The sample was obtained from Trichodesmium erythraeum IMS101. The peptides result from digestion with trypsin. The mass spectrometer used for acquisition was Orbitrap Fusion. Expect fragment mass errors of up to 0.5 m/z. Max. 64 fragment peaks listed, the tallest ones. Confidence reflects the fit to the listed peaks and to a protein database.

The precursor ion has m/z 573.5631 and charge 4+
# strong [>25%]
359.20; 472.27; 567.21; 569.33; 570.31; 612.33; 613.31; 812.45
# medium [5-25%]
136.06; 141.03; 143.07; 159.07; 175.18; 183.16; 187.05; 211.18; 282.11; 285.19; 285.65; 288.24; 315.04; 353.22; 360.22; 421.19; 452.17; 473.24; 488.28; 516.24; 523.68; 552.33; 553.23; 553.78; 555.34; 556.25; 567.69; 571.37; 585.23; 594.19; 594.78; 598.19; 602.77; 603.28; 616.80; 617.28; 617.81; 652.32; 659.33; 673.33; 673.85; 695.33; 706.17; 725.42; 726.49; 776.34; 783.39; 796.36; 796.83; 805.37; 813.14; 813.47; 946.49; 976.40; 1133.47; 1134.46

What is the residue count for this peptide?
20 residues long.

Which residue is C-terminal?
Residue: arginine (R).

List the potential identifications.
GEQLASLHC(cam)HVIYTLPLALR (99%)

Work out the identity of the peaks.
175.18 [y1], 288.24 [y2], 359.20 [y3], 472.27 [y4], 569.33 [y5], 285.19 [y5²⁺], 783.39 [y7], 946.49 [y8], 187.05 [b2], 315.04 [b3], 1133.47 [b10], 567.21 [b10²⁺], 617.28 [b11²⁺], 673.33 [b12²⁺], 805.37 [b14²⁺], 552.33 [y5-NH3], 796.36 [b14-H2O²⁺], 159.07 [a2], 136.06 [Imm-Y], 473.24 [y4 iso1], 570.31 [y5 iso1]

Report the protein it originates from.
Uncharacterized protein (Tery_3924, Q10XR8), residues 242 to 261.

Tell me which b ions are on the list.
b2, b3, b10, b11, b12 and b14.

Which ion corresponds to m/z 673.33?
m/z 673.33 is assigned as b12²⁺, that is, the first 12 residues (GEQLASLHCHVI), charge 2+.